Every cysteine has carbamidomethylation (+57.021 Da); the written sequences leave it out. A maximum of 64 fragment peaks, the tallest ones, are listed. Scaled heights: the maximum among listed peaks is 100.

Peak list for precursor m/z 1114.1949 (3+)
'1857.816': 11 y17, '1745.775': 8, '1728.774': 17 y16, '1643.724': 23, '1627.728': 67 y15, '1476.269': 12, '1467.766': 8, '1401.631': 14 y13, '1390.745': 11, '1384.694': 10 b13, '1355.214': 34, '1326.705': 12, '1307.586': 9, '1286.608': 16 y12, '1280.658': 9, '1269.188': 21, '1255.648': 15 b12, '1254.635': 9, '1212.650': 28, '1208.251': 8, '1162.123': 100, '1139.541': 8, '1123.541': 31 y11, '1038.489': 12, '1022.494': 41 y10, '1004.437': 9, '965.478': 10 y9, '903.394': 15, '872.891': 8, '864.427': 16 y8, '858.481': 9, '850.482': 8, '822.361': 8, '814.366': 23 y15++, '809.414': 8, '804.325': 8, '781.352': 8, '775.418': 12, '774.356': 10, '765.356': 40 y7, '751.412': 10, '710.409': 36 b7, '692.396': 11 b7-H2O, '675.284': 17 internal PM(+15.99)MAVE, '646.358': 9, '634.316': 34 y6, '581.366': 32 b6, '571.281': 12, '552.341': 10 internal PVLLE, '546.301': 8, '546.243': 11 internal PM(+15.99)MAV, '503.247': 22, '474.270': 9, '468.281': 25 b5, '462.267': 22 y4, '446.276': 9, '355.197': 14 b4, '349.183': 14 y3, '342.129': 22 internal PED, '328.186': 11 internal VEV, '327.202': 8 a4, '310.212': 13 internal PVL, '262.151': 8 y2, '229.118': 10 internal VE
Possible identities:
* ASPVLLEPM(+15.99)MAVEVETPEDYTGTVMGDLSSR, probability 55%
* ASPVLLEPMM(+15.99)AVEVETPEDYTGTVMGDLSSR, probability 45%
The doubt is over which residue is modified.
Source protein: Elongation factor G (fusA, Q0K611); Species: Cupriavidus necator

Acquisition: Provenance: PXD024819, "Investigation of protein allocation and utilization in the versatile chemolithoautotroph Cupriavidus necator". Species: Cupriavidus necator H16. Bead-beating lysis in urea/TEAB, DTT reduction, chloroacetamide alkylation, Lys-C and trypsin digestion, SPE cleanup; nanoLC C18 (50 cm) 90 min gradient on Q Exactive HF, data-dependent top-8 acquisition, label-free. The sample: strain: H16 (DSM 428); genome: GCA_000009285.2; material: whole cells; setting: chemostat steady state; medium: minimal medium, ammonium limitation (fructose carbon source); dilution rate: 0.20 per hour. The proteins were cleaved with trypsin. Recorded with HCD fragmentation (instrument: Q Exactive HF).